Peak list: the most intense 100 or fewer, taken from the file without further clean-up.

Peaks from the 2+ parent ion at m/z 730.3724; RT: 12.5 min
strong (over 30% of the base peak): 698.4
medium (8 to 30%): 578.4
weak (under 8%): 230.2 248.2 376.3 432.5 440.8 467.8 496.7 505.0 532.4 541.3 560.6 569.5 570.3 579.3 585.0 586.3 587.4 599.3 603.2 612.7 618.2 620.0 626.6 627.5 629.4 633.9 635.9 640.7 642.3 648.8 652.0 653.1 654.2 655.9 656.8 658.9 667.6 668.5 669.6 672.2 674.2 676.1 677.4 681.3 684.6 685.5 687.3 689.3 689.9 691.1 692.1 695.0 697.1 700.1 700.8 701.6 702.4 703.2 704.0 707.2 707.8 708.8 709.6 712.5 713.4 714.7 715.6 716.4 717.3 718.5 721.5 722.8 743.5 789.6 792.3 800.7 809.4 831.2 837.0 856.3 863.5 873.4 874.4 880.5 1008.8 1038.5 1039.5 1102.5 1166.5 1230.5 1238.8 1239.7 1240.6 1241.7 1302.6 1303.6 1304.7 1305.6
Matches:
#1 (ac)-M(ox)DFQHRPGGK(tmt) | 0.90
Molecular formula: C60[13C]4H99N18[15N]O18S | Precursor mass error: +4.2 ppm | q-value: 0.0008 | Protein match: Splicing factor 3A subunit 2 (SF3A2, Q15428) | Position in protein: 1-10 | Organism: Homo sapiens | Residues whose order the peaks leave open: M1-D2, F3-R6, P7-K10
Peak labels: 578.4 = y(8)(2+), 587.4 = y(4), 721.5 = precursor-18(2+)

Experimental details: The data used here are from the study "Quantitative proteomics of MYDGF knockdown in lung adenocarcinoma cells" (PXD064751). The sample was taken from Homo sapiens. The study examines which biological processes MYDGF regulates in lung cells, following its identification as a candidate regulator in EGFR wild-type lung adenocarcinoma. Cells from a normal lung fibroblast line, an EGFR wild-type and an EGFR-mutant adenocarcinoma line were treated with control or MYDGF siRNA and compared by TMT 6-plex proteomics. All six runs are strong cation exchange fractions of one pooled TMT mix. The proteins were cleaved with trypsin. Run on Orbitrap Fusion Lumos, fragmented with CID. Fragment masses are of low resolution, good to about 0.5 m/z.